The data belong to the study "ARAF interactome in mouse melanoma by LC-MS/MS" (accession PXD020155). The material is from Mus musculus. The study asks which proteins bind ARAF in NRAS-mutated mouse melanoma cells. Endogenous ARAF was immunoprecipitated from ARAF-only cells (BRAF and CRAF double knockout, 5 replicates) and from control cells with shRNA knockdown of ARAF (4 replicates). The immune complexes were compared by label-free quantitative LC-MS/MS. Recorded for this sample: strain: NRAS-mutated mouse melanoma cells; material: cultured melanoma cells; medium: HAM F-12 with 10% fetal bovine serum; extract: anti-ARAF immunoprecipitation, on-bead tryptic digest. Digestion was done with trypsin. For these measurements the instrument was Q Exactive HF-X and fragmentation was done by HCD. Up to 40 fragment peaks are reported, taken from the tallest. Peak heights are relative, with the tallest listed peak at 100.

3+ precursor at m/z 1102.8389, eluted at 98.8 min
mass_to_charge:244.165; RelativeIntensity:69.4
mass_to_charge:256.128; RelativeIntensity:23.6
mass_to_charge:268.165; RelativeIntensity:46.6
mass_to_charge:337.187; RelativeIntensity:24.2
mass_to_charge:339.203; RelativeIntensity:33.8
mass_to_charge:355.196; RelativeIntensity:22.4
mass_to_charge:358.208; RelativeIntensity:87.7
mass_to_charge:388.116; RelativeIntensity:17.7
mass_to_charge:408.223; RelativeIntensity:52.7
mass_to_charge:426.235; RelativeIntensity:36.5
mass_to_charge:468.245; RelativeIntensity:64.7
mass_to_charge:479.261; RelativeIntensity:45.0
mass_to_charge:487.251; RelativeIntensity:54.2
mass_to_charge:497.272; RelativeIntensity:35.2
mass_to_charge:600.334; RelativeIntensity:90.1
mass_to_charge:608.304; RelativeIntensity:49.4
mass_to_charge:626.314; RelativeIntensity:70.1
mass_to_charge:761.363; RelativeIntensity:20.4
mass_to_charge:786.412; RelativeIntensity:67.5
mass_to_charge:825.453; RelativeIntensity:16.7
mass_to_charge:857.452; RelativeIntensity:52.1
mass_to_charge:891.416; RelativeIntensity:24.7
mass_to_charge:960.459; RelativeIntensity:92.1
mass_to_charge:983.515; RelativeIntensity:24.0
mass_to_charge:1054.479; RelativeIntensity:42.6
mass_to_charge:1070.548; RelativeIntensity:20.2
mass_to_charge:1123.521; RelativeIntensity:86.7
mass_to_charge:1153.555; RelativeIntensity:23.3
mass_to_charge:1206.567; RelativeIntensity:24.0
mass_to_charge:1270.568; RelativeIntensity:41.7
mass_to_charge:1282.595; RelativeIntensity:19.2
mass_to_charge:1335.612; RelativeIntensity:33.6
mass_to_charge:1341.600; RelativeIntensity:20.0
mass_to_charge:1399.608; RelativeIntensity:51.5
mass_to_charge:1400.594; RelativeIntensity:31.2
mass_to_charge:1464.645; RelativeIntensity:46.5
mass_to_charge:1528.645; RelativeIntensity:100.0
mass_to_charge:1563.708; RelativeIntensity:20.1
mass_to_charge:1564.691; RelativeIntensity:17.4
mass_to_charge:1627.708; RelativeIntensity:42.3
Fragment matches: y2 244.165 | y3 358.208 | y4 487.251 | y5 600.334 | y6 786.412 | y7 857.452 | y8 960.459 | y9 1123.521 | y10 1270.568 | y11 1399.608 | y12 1528.645 | y13 1627.708 | b3 256.128 | b4 355.196 | b5 426.235 | b6 497.272 | b7 626.314 | b10 983.515 | b11 1070.548 | y10-CH4SO 1206.567 | y12-CH4SO 1464.645 | y13-CH4SO 1563.708 | b4-H2O 337.187 | b5-H2O 408.223 | b6-H2O 479.261 | b7-H2O 608.304 | internal-APV 268.165 | internal-APVA 339.203 | internal-PVAAE 468.245
Hits:
#1 SAPVAAEPFLSGTSSNYVEEM(+15.99)YCAWLENPK (very strong)
PTMs: oxidation on M21; Molecular formula: C147H216N34O49S2; Precursor mass error: +1.6 ppm; Bonds covered: 19 of 29; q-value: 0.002; Protein match: 2-oxoglutarate dehydrogenase complex component E1 (Ogdh, Q60597); Organism: Mus musculus; Precursor neutral mass: 3305.495 Da; Specificity: one end was not made by the enzyme; Stretches of unproven order: S1-P3, P8-L10, G12-Y17, P29-K30